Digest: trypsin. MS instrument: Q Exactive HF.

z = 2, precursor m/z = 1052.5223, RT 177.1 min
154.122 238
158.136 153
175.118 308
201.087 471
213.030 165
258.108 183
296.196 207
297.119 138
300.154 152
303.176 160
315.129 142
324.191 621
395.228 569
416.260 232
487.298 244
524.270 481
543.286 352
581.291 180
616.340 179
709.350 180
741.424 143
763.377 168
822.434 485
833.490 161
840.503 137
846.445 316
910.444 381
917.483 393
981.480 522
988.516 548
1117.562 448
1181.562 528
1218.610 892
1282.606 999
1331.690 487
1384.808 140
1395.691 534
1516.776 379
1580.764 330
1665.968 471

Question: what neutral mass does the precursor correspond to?
That works out to 2103.030 Da: (m/z − 1.00728) × 2.

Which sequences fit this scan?
[Gln->pyro-Glu]-QLVAEGQLTEAAFM[Oxidation]EALQR
Confidence: firm

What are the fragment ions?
{"175.12": "y1", "201.09": "internal AE", "258.11": "internal AEG", "296.20": "a3", "297.12": "internal EGQ-H2O", "300.15": "internal VAE", "303.18": "y2", "315.13": "internal EGQ", "324.19": "b3", "395.23": "b4", "416.26": "y3", "487.30": "y4", "524.27": "b5", "581.29": "b6", "616.34": "y5", "709.35": "b7", "763.38": "y6", "822.43": "b8", "846.45": "y7-CH4SO", "910.44": "y7", "917.48": "y8-CH4SO", "981.48": "y8", "988.52": "y9-CH4SO", "1117.56": "y10-CH4SO", "1181.56": "y10", "1218.61": "y11-CH4SO", "1282.61": "y11", "1331.69": "y12-CH4SO", "1395.69": "y12", "1516.78": "y14-CH4SO", "1580.76": "y14"}

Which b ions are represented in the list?
b3, b4, b5, b6, b7 and b8.

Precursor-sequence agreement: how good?
The expected m/z is 1052.5226, making the error -0.3 ppm.